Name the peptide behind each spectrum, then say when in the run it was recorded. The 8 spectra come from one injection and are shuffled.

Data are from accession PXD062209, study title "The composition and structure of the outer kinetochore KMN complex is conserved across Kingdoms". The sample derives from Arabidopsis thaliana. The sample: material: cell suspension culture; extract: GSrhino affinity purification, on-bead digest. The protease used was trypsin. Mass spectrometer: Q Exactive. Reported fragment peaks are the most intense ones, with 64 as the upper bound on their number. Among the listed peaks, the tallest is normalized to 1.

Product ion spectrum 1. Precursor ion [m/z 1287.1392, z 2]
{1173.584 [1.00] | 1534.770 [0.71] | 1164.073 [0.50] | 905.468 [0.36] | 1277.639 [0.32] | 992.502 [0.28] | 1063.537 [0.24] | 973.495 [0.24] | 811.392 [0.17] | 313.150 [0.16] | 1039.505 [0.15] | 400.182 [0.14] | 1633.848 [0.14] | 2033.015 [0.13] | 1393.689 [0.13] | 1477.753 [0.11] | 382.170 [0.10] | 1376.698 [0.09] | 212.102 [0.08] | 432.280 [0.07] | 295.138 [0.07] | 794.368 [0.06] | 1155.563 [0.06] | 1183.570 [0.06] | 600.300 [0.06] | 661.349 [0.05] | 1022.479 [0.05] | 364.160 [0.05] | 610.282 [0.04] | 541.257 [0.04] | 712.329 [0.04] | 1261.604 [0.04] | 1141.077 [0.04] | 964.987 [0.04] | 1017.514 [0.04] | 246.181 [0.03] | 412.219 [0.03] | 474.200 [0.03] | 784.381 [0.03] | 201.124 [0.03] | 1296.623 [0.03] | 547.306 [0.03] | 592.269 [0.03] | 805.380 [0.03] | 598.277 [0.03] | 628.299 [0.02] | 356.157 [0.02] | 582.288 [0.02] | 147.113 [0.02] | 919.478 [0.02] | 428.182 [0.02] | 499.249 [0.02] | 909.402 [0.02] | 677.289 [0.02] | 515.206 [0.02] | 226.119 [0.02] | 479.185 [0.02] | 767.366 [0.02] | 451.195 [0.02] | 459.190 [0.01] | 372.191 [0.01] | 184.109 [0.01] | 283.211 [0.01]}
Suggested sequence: DIPNTSPTNVGTVDVASPFNDSVVK
How sure: firm, 99%
Fragment assignments:
{1173.584 [1.00] (?) | 1534.770 [0.71] (y15) | 1164.073 [0.50] (y23-H2O^2) | 905.468 [0.36] (y8) | 1277.639 [0.32] (y12) | 992.502 [0.28] (y9) | 1063.537 [0.24] (y10) | 973.495 [0.24] (y19^2) | 811.392 [0.17] (?) | 313.150 [0.16] (internal PNT) | 1039.505 [0.15] (b10) | 400.182 [0.14] (internal PNTS) | 1633.848 [0.14] (y16) | 2033.015 [0.13] (y20) | 1393.689 [0.13] (?) | 1477.753 [0.11] (y14) | 382.170 [0.10] (?) | 1376.698 [0.09] (y13) | 212.102 [0.08] (internal PN) | 432.280 [0.07] (y4) | 295.138 [0.07] (internal PNT-H2O) | 794.368 [0.06] (?) | 1155.563 [0.06] (?) | 1183.570 [0.06] (?) | 600.300 [0.06] (a6) | 661.349 [0.05] (y6) | 1022.479 [0.05] (b10-NH3) | 364.160 [0.05] (?) | 610.282 [0.04] (b6-H2O) | 541.257 [0.04] (b5) | 712.329 [0.04] (?) | 1261.604 [0.04] (?) | 1141.077 [0.04] (?) | 964.987 [0.04] (y19-NH3^2) | 1017.514 [0.04] (?) | 246.181 [0.03] (y2) | 412.219 [0.03] (internal PTNV) | 474.200 [0.03] (internal PFND) | 784.381 [0.03] (?) | 201.124 [0.03] (a2) | 1296.623 [0.03] (b13) | 547.306 [0.03] (y5) | 592.269 [0.03] (?) | 805.380 [0.03] (?) | 598.277 [0.03] (internal PNTSPT) | 628.299 [0.02] (b6) | 356.157 [0.02] (?) | 582.288 [0.02] (?) | 147.113 [0.02] (y1) | 919.478 [0.02] (?) | 428.182 [0.02] (?) | 499.249 [0.02] (?) | 909.402 [0.02] (?) | 677.289 [0.02] (?) | 515.206 [0.02] (?) | 226.119 [0.02] (?) | 479.185 [0.02] (?) | 767.366 [0.02] (?) | 451.195 [0.02] (?) | 459.190 [0.01] (?) | 372.191 [0.01] (?) | 184.109 [0.01] (internal PN-CO) | 283.211 [0.01] (?)}
Retention time: 42.0 min

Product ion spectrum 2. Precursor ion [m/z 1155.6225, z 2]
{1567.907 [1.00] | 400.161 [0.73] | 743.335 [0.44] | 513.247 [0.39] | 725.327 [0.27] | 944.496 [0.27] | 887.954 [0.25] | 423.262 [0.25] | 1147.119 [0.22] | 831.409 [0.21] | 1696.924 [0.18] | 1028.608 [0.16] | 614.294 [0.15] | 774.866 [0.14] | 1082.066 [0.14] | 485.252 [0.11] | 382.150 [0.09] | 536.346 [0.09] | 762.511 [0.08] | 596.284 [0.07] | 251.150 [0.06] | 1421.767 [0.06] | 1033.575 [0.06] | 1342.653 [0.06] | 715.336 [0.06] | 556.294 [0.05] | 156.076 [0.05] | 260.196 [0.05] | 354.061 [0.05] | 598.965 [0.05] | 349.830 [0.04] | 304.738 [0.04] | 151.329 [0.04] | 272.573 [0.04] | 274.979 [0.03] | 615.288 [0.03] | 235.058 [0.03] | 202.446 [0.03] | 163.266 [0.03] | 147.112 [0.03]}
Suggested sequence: FDHITEPSELIHELLIYLK
How sure: firm, 99%
Fragment assignments:
{1567.907 [1.00] (y13) | 400.161 [0.73] (b3) | 743.335 [0.44] (b6) | 513.247 [0.39] (b4) | 725.327 [0.27] (b6-H2O) | 944.496 [0.27] (b16^2) | 887.954 [0.25] (b15^2) | 423.262 [0.25] (y3) | 1147.119 [0.22] (p-NH3^2) | 831.409 [0.21] (b14^2) | 1696.924 [0.18] (?) | 1028.608 [0.16] (y8) | 614.294 [0.15] (b5) | 774.866 [0.14] (b13^2) | 1082.066 [0.14] (?) | 485.252 [0.11] (a4) | 382.150 [0.09] (b3-H2O) | 536.346 [0.09] (y4) | 762.511 [0.08] (y6) | 596.284 [0.07] (b5-H2O) | 251.150 [0.06] (internal HI) | 1421.767 [0.06] (?) | 1033.575 [0.06] (?) | 1342.653 [0.06] (?) | 715.336 [0.06] (a6) | 556.294 [0.05] (?) | 156.076 [0.05] (?) | 260.196 [0.05] (y2) | 354.061 [0.05] (?) | 598.965 [0.05] (?) | 349.830 [0.04] (?) | 304.738 [0.04] (?) | 151.329 [0.04] (?) | 272.573 [0.04] (?) | 274.979 [0.03] (?) | 615.288 [0.03] (?) | 235.058 [0.03] (?) | 202.446 [0.03] (?) | 163.266 [0.03] (?) | 147.112 [0.03] (y1)}
Retention time: 49.9 min

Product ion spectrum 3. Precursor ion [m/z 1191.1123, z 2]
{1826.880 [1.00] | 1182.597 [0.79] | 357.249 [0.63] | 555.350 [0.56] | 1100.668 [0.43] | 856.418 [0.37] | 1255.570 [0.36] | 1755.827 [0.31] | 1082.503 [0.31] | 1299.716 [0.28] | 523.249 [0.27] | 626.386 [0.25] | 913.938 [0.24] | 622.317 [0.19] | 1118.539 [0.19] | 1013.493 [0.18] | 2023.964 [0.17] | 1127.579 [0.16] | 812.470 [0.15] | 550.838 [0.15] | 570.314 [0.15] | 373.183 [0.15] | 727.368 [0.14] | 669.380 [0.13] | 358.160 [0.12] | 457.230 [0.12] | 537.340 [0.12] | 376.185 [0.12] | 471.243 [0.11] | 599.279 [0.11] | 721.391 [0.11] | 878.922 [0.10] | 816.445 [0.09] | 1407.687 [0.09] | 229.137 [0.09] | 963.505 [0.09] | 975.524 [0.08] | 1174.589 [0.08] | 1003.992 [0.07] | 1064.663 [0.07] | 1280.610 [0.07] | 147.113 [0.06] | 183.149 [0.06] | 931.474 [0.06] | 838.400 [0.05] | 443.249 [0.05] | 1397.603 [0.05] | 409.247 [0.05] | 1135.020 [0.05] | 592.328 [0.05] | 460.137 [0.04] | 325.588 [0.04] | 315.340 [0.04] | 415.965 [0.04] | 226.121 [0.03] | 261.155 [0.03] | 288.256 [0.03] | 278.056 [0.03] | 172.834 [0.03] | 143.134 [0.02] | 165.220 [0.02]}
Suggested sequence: SREPEKEPEPQVYWAPTPLK
How sure: firm, 99%
Fragment assignments:
{1826.880 [1.00] (b15) | 1182.597 [0.79] (p-NH3^2) | 357.249 [0.63] (y3) | 555.350 [0.56] (y5) | 1100.668 [0.43] (?) | 856.418 [0.37] (b7) | 1255.570 [0.36] (?) | 1755.827 [0.31] (b14) | 1082.503 [0.31] (b9) | 1299.716 [0.28] (y11) | 523.249 [0.27] (?) | 626.386 [0.25] (y6) | 913.938 [0.24] (b15^2) | 622.317 [0.19] (?) | 1118.539 [0.19] (?) | 1013.493 [0.18] (?) | 2023.964 [0.17] (?) | 1127.579 [0.16] (?) | 812.470 [0.15] (y7) | 550.838 [0.15] (?) | 570.314 [0.15] (?) | 373.183 [0.15] (b3) | 727.368 [0.14] (b6) | 669.380 [0.13] (?) | 358.160 [0.12] (?) | 457.230 [0.12] (?) | 537.340 [0.12] (y5-H2O) | 376.185 [0.12] (?) | 471.243 [0.11] (?) | 599.279 [0.11] (b5) | 721.391 [0.11] (?) | 878.922 [0.10] (?) | 816.445 [0.09] (?) | 1407.687 [0.09] (?) | 229.137 [0.09] (?) | 963.505 [0.09] (?) | 975.524 [0.08] (y8) | 1174.589 [0.08] (?) | 1003.992 [0.07] (b17-H2O^2) | 1064.663 [0.07] (?) | 1280.610 [0.07] (?) | 147.113 [0.06] (y1) | 183.149 [0.06] (?) | 931.474 [0.06] (?) | 838.400 [0.05] (b7-H2O) | 443.249 [0.05] (?) | 1397.603 [0.05] (?) | 409.247 [0.05] (internal PTPL) | 1135.020 [0.05] (?) | 592.328 [0.05] (?) | 460.137 [0.04] (?) | 325.588 [0.04] (?) | 315.340 [0.04] (?) | 415.965 [0.04] (?) | 226.121 [0.03] (?) | 261.155 [0.03] (?) | 288.256 [0.03] (?) | 278.056 [0.03] (?) | 172.834 [0.03] (?) | 143.134 [0.02] (?) | 165.220 [0.02] (?)}
Retention time: 37.0 min

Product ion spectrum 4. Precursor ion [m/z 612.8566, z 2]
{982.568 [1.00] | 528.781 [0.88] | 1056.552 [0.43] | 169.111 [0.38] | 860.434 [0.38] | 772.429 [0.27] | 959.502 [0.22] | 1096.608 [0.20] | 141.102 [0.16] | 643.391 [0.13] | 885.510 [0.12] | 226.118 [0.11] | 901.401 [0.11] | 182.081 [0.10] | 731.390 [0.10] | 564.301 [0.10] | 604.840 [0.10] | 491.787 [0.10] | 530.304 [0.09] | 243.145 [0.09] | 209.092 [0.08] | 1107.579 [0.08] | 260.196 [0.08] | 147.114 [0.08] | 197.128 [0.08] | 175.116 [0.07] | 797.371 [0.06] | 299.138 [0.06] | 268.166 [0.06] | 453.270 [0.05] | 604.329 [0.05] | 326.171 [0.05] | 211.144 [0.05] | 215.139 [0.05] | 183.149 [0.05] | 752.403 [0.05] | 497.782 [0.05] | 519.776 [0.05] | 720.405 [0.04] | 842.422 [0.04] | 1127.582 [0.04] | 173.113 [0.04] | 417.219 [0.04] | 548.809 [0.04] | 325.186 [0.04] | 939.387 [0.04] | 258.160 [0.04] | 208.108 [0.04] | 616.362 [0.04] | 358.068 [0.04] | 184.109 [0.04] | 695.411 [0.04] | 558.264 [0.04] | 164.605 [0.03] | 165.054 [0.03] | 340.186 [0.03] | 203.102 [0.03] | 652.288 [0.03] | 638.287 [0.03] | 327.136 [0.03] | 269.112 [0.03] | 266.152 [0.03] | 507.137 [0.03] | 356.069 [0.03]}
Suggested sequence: KNPIELIQNR
How sure: firm, 99%
Fragment assignments:
{982.568 [1.00] (y8) | 528.781 [0.88] (?) | 1056.552 [0.43] (?) | 169.111 [0.38] (?) | 860.434 [0.38] (?) | 772.429 [0.27] (y6) | 959.502 [0.22] (?) | 1096.608 [0.20] (y9) | 141.102 [0.16] (?) | 643.391 [0.13] (y5) | 885.510 [0.12] (y7) | 226.118 [0.11] (b2-NH3) | 901.401 [0.11] (?) | 182.081 [0.10] (?) | 731.390 [0.10] (?) | 564.301 [0.10] (?) | 604.840 [0.10] (?) | 491.787 [0.10] (y8^2) | 530.304 [0.09] (y4) | 243.145 [0.09] (b2) | 209.092 [0.08] (?) | 1107.579 [0.08] (?) | 260.196 [0.08] (?) | 147.114 [0.08] (?) | 197.128 [0.08] (?) | 175.116 [0.07] (y1) | 797.371 [0.06] (?) | 299.138 [0.06] (?) | 268.166 [0.06] (?) | 453.270 [0.05] (internal PIEL) | 604.329 [0.05] (?) | 326.171 [0.05] (?) | 211.144 [0.05] (?) | 215.139 [0.05] (?) | 183.149 [0.05] (?) | 752.403 [0.05] (?) | 497.782 [0.05] (?) | 519.776 [0.05] (?) | 720.405 [0.04] (?) | 842.422 [0.04] (?) | 1127.582 [0.04] (?) | 173.113 [0.04] (?) | 417.219 [0.04] (y3) | 548.809 [0.04] (y9^2) | 325.186 [0.04] (internal NPI) | 939.387 [0.04] (?) | 258.160 [0.04] (?) | 208.108 [0.04] (?) | 616.362 [0.04] (?) | 358.068 [0.04] (?) | 184.109 [0.04] (?) | 695.411 [0.04] (b6) | 558.264 [0.04] (?) | 164.605 [0.03] (?) | 165.054 [0.03] (?) | 340.186 [0.03] (internal PIE) | 203.102 [0.03] (?) | 652.288 [0.03] (?) | 638.287 [0.03] (?) | 327.136 [0.03] (?) | 269.112 [0.03] (?) | 266.152 [0.03] (?) | 507.137 [0.03] (?) | 356.069 [0.03] (?)}
Retention time: 31.9 min

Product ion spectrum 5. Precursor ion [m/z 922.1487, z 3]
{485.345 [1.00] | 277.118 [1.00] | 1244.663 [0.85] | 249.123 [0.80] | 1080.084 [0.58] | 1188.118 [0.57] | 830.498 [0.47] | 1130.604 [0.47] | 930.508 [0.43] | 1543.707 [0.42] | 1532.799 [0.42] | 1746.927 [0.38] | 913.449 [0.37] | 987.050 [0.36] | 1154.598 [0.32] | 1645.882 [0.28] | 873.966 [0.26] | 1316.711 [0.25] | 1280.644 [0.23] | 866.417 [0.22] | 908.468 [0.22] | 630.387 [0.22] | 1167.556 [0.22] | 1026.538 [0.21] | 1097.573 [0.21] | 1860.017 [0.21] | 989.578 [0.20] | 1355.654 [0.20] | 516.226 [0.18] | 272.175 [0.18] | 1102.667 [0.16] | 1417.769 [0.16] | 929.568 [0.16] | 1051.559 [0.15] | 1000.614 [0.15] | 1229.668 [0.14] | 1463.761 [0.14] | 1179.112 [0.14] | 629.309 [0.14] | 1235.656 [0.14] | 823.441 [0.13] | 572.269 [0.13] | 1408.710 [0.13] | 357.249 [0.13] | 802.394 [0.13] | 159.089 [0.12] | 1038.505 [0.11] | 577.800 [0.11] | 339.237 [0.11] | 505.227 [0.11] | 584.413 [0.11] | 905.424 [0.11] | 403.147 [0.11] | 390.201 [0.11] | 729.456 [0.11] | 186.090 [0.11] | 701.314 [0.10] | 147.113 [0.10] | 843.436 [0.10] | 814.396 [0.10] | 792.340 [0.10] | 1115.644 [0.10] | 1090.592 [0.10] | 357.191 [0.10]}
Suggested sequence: FELDTGEILTLDDAELNQYVPLKK
How sure: firm, 99%
Fragment assignments:
{485.345 [1.00] (y4) | 277.118 [1.00] (b2) | 1244.663 [0.85] (y22^2) | 249.123 [0.80] (a2) | 1080.084 [0.58] (y19^2) | 1188.118 [0.57] (y21^2) | 830.498 [0.47] (?) | 1130.604 [0.47] (y20^2) | 930.508 [0.43] (y16^2) | 1543.707 [0.42] (?) | 1532.799 [0.42] (y13) | 1746.927 [0.38] (y15) | 913.449 [0.37] (?) | 987.050 [0.36] (y17^2) | 1154.598 [0.32] (?) | 1645.882 [0.28] (y14) | 873.966 [0.26] (y15^2) | 1316.711 [0.25] (?) | 1280.644 [0.23] (?) | 866.417 [0.22] (?) | 908.468 [0.22] (?) | 630.387 [0.22] (?) | 1167.556 [0.22] (?) | 1026.538 [0.21] (?) | 1097.573 [0.21] (?) | 1860.017 [0.21] (y16) | 989.578 [0.20] (y8) | 1355.654 [0.20] (?) | 516.226 [0.18] (?) | 272.175 [0.18] (?) | 1102.667 [0.16] (y9) | 1417.769 [0.16] (y12) | 929.568 [0.16] (?) | 1051.559 [0.15] (?) | 1000.614 [0.15] (?) | 1229.668 [0.14] (?) | 1463.761 [0.14] (?) | 1179.112 [0.14] (y21-H2O^2) | 629.309 [0.14] (?) | 1235.656 [0.14] (y22-H2O^2) | 823.441 [0.13] (y14^2) | 572.269 [0.13] (?) | 1408.710 [0.13] (?) | 357.249 [0.13] (?) | 802.394 [0.13] (?) | 159.089 [0.12] (?) | 1038.505 [0.11] (?) | 577.800 [0.11] (?) | 339.237 [0.11] (internal PLK) | 505.227 [0.11] (b4) | 584.413 [0.11] (y5) | 905.424 [0.11] (b8) | 403.147 [0.11] (internal DTGE) | 390.201 [0.11] (b3) | 729.456 [0.11] (?) | 186.090 [0.11] (?) | 701.314 [0.10] (?) | 147.113 [0.10] (y1) | 843.436 [0.10] (?) | 814.396 [0.10] (?) | 792.340 [0.10] (b7) | 1115.644 [0.10] (?) | 1090.592 [0.10] (?) | 357.191 [0.10] (?)}
Retention time: 46.4 min

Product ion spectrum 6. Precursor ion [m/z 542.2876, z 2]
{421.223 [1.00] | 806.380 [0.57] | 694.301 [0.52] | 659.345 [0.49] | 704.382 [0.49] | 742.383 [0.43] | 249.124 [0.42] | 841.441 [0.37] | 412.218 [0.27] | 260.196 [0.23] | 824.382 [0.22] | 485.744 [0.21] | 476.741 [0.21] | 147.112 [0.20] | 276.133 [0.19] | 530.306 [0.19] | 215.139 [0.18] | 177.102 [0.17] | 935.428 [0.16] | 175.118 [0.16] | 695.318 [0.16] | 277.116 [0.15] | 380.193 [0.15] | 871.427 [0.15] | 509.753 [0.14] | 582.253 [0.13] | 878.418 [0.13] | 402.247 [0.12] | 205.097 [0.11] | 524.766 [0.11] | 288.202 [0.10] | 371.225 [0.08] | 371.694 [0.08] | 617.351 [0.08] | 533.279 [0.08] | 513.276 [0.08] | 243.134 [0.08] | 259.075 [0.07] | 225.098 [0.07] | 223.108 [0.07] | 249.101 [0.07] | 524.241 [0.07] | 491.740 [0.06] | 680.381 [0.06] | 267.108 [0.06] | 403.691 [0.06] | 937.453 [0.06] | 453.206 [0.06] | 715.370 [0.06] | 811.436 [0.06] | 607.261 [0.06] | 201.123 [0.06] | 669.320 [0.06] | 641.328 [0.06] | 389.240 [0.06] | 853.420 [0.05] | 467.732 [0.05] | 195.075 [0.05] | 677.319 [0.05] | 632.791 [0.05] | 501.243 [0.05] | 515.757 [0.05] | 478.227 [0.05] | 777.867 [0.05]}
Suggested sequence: LEHSLDELK
How sure: firm, 99%
Fragment assignments:
{421.223 [1.00] (y7^2) | 806.380 [0.57] (?) | 694.301 [0.52] (?) | 659.345 [0.49] (?) | 704.382 [0.49] (y6) | 742.383 [0.43] (?) | 249.124 [0.42] (?) | 841.441 [0.37] (y7) | 412.218 [0.27] (y7-H2O^2) | 260.196 [0.23] (y2) | 824.382 [0.22] (b7) | 485.744 [0.21] (y8^2) | 476.741 [0.21] (y8-H2O^2) | 147.112 [0.20] (y1) | 276.133 [0.19] (?) | 530.306 [0.19] (?) | 215.139 [0.18] (a2) | 177.102 [0.17] (?) | 935.428 [0.16] (?) | 175.118 [0.16] (?) | 695.318 [0.16] (?) | 277.116 [0.15] (?) | 380.193 [0.15] (b3) | 871.427 [0.15] (?) | 509.753 [0.14] (?) | 582.253 [0.13] (?) | 878.418 [0.13] (?) | 402.247 [0.12] (?) | 205.097 [0.11] (?) | 524.766 [0.11] (?) | 288.202 [0.10] (?) | 371.225 [0.08] (y3-H2O) | 371.694 [0.08] (?) | 617.351 [0.08] (y5) | 533.279 [0.08] (p-H2O^2) | 513.276 [0.08] (?) | 243.134 [0.08] (b2) | 259.075 [0.07] (?) | 225.098 [0.07] (internal HS) | 223.108 [0.07] (?) | 249.101 [0.07] (?) | 524.241 [0.07] (?) | 491.740 [0.06] (?) | 680.381 [0.06] (?) | 267.108 [0.06] (internal EH) | 403.691 [0.06] (b7-H2O^2) | 937.453 [0.06] (b8) | 453.206 [0.06] (internal HSLD) | 715.370 [0.06] (?) | 811.436 [0.06] (?) | 607.261 [0.06] (?) | 201.123 [0.06] (internal SL) | 669.320 [0.06] (?) | 641.328 [0.06] (?) | 389.240 [0.06] (y3) | 853.420 [0.05] (?) | 467.732 [0.05] (?) | 195.075 [0.05] (?) | 677.319 [0.05] (b6-H2O) | 632.791 [0.05] (?) | 501.243 [0.05] (?) | 515.757 [0.05] (?) | 478.227 [0.05] (?) | 777.867 [0.05] (?)}
Probably mixed in: FEM[Oxidation]EQNLR, charge 2, m/z 541.75; its peaks: 175.118 = y1 | 277.116 = b2 | 288.202 = y2 | 402.247 = y3 | 530.306 = y4 | 659.345 = y5 | 806.380 = y6 | 935.428 = y7
Retention time: 23.1 min

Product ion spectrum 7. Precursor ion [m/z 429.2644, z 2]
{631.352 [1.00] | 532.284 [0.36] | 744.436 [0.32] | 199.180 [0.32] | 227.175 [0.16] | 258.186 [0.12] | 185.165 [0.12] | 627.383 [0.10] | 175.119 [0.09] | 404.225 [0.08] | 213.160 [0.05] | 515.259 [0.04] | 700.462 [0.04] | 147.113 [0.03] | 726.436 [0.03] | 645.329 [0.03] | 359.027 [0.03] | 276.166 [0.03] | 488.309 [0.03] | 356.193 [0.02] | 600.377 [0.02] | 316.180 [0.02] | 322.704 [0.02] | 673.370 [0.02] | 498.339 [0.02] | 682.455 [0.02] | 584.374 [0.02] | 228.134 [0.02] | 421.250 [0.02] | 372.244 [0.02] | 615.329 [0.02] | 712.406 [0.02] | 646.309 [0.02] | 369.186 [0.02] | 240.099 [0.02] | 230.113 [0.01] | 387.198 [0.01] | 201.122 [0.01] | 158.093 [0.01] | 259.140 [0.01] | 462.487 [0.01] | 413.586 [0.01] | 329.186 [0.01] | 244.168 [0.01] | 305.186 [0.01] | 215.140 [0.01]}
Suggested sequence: ILVQQTR
How sure: firm, 99%
Fragment assignments:
{631.352 [1.00] (y5) | 532.284 [0.36] (y4) | 744.436 [0.32] (y6) | 199.180 [0.32] (a2) | 227.175 [0.16] (b2) | 258.186 [0.12] (?) | 185.165 [0.12] (internal LV-CO) | 627.383 [0.10] (?) | 175.119 [0.09] (y1) | 404.225 [0.08] (y3) | 213.160 [0.05] (internal LV) | 515.259 [0.04] (y4-NH3) | 700.462 [0.04] (?) | 147.113 [0.03] (?) | 726.436 [0.03] (?) | 645.329 [0.03] (?) | 359.027 [0.03] (?) | 276.166 [0.03] (y2) | 488.309 [0.03] (?) | 356.193 [0.02] (internal VQQ) | 600.377 [0.02] (?) | 316.180 [0.02] (y5^2) | 322.704 [0.02] (?) | 673.370 [0.02] (?) | 498.339 [0.02] (?) | 682.455 [0.02] (?) | 584.374 [0.02] (?) | 228.134 [0.02] (internal VQ) | 421.250 [0.02] (?) | 372.244 [0.02] (?) | 615.329 [0.02] (?) | 712.406 [0.02] (?) | 646.309 [0.02] (?) | 369.186 [0.02] (?) | 240.099 [0.02] (?) | 230.113 [0.01] (internal QT) | 387.198 [0.01] (y3-NH3) | 201.122 [0.01] (?) | 158.093 [0.01] (y1-NH3) | 259.140 [0.01] (y2-NH3) | 462.487 [0.01] (?) | 413.586 [0.01] (?) | 329.186 [0.01] (?) | 244.168 [0.01] (?) | 305.186 [0.01] (?) | 215.140 [0.01] (?)}
Retention time: 16.3 min

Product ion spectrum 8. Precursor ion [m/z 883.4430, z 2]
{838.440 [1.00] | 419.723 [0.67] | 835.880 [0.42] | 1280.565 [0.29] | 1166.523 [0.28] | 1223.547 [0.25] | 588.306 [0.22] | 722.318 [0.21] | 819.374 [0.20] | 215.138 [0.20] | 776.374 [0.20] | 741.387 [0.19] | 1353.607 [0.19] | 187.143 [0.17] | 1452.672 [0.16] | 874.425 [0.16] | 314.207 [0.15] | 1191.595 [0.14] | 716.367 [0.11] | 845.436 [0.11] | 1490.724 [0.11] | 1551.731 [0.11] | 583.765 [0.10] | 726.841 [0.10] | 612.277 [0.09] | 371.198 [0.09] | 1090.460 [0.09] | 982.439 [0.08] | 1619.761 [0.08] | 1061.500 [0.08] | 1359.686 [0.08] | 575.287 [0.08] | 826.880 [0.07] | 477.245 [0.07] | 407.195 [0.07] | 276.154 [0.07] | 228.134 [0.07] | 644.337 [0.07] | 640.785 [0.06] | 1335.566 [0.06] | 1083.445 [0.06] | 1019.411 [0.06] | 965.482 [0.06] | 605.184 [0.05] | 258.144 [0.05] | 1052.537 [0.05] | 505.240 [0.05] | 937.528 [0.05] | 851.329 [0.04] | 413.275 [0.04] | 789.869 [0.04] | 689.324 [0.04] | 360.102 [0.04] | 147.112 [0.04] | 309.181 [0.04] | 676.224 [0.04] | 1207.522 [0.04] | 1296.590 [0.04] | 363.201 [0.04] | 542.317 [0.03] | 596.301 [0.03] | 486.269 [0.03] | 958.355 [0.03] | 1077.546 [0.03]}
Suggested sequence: TIVVEYTDRNPAMEK
How sure: firm, 99%
Fragment assignments:
{838.440 [1.00] (?) | 419.723 [0.67] (?) | 835.880 [0.42] (?) | 1280.565 [0.29] (?) | 1166.523 [0.28] (?) | 1223.547 [0.25] (?) | 588.306 [0.22] (?) | 722.318 [0.21] (?) | 819.374 [0.20] (?) | 215.138 [0.20] (b2) | 776.374 [0.20] (y13^2) | 741.387 [0.19] (?) | 1353.607 [0.19] (y11) | 187.143 [0.17] (a2) | 1452.672 [0.16] (y12) | 874.425 [0.16] (?) | 314.207 [0.15] (b3) | 1191.595 [0.14] (b10) | 716.367 [0.11] (?) | 845.436 [0.11] (?) | 1490.724 [0.11] (b13) | 1551.731 [0.11] (y13) | 583.765 [0.10] (?) | 726.841 [0.10] (y12^2) | 612.277 [0.09] (?) | 371.198 [0.09] (?) | 1090.460 [0.09] (?) | 982.439 [0.08] (?) | 1619.761 [0.08] (b14) | 1061.500 [0.08] (y9) | 1359.686 [0.08] (b12) | 575.287 [0.08] (y5) | 826.880 [0.07] (?) | 477.245 [0.07] (?) | 407.195 [0.07] (y3) | 276.154 [0.07] (y2) | 228.134 [0.07] (?) | 644.337 [0.07] (?) | 640.785 [0.06] (?) | 1335.566 [0.06] (?) | 1083.445 [0.06] (?) | 1019.411 [0.06] (?) | 965.482 [0.06] (?) | 605.184 [0.05] (?) | 258.144 [0.05] (y2-H2O) | 1052.537 [0.05] (?) | 505.240 [0.05] (?) | 937.528 [0.05] (?) | 851.329 [0.04] (?) | 413.275 [0.04] (b4) | 789.869 [0.04] (?) | 689.324 [0.04] (y6) | 360.102 [0.04] (?) | 147.112 [0.04] (y1) | 309.181 [0.04] (?) | 676.224 [0.04] (?) | 1207.522 [0.04] (?) | 1296.590 [0.04] (?) | 363.201 [0.04] (?) | 542.317 [0.03] (b5) | 596.301 [0.03] (b10^2) | 486.269 [0.03] (?) | 958.355 [0.03] (?) | 1077.546 [0.03] (b9)}
Retention time: 30.8 min